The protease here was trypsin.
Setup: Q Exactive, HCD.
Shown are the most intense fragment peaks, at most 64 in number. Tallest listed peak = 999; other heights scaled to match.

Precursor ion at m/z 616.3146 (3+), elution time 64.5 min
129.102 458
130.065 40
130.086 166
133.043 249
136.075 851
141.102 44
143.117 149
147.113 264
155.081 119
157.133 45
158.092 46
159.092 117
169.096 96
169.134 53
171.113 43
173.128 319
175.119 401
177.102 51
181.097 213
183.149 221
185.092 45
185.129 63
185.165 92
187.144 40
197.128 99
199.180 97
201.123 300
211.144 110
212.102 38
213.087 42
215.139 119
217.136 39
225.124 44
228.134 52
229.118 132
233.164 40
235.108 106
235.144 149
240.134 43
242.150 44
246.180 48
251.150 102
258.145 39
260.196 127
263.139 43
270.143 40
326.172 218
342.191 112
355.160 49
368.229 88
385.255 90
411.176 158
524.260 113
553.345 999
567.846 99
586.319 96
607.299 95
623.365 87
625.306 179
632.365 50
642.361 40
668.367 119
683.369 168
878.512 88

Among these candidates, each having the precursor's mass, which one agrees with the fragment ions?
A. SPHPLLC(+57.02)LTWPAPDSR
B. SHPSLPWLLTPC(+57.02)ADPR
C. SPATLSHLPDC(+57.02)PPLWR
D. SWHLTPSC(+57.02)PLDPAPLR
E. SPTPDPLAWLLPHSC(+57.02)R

The peptide is SWHLTPSC(+57.02)PLDPAPLR (D). Count the b and y ions that match: 2 for A, 1 for B, 2 for C, 8 for D and 2 for E.

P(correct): 99%
Fragment matches:
133.04: Imm-C(cam)
158.09: y1-NH3
159.09: Imm-W
175.12: y1
326.17: y6-NH3²⁺
368.23: y3-NH3
385.26: y3
411.18: b3
524.26: b4
553.35: y5
607.30: b5-H2O
625.31: b5
668.37: y6
878.51: y8